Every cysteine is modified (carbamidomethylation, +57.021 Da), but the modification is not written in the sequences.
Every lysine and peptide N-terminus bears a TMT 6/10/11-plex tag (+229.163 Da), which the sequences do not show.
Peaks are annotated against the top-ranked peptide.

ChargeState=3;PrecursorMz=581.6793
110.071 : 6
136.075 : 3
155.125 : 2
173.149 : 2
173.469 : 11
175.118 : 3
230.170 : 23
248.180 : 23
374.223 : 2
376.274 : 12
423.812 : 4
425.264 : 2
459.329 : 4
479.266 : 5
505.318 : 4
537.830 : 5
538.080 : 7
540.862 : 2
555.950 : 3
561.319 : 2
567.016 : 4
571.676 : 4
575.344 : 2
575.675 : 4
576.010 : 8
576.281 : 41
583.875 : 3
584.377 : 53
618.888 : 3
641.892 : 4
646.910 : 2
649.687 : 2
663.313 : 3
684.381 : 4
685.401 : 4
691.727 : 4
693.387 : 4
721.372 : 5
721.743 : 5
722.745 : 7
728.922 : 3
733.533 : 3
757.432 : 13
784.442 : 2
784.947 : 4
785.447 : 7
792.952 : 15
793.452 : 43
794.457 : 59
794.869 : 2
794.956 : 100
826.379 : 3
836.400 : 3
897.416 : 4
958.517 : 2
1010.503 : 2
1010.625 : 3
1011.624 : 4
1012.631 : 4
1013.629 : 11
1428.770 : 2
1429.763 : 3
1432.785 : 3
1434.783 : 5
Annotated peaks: {"376.274": "y1", "733.533": "y2", "423.812": "y3++", "459.329": "y4++", "540.862": "y5++", "584.377": "y6++", "641.892": "y7++", "685.401": "y8++", "728.922": "y9++", "374.223": "b2", "576.281": "b4", "663.313": "b5", "826.379": "b6", "897.416": "b7", "1010.503": "b8", "684.381": "b9++", "575.675": "precursor-H2O+++", "136.075": "Y immonium", "230.170": "cleaved tag"}
Rank 1: GSSN[+0.9840]SYAIKK
Match confidence: confident
Theoretical neutral mass: 1742.0183 Da
Cleavages seen: 9 of 9
Species: Chaetomium thermophilum
Order not shown by the fragments: none

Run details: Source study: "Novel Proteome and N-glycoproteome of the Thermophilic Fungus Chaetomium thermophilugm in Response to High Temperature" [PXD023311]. The sample originates from Thermochaetoides thermophila. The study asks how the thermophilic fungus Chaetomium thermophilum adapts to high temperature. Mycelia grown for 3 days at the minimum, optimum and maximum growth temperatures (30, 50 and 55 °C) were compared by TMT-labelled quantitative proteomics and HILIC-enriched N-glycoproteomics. Sample details: strain: CGMCC 3.17990; material: mycelium; medium: CCM medium; time: 3 days growth; temperature: 30, 50 and 55 °C mixed in one TMT set; fraction: 11. The digesting enzyme was trypsin. Fragmentation by HCD; spectra measured on Q Exactive Plus.